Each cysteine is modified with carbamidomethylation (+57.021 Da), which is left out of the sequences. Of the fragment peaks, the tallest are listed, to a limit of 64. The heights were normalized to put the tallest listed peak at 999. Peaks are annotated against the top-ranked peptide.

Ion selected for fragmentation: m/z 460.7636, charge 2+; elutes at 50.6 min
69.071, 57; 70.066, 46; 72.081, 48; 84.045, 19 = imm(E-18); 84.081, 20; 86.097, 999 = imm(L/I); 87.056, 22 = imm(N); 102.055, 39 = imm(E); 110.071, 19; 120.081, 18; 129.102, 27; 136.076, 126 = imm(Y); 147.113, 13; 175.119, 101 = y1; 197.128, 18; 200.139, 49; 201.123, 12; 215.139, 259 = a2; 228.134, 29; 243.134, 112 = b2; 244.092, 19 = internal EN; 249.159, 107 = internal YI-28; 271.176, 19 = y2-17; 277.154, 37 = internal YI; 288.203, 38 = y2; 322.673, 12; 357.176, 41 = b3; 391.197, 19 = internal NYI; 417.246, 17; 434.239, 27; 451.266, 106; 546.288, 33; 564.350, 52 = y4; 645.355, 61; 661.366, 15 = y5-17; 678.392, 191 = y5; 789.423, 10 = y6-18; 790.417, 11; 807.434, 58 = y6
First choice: IENYILR (prob. 35%); alternatively EINYILR (prob. 30%); alternatively another sequence or form (prob. 35%)
These differ by one swap of neighbours.
Measured neutral mass: 919.513 Da

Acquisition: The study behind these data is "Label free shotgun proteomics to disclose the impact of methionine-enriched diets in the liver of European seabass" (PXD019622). The sample was taken from Dicentrarchus labrax. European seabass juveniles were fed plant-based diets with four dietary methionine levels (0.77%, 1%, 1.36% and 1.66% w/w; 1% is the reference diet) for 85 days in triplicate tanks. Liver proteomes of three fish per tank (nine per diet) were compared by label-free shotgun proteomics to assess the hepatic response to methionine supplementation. Sample conditions: material: liver; time: 85 days of feeding. Cleaved with trypsin. Instrument used: Q Exactive.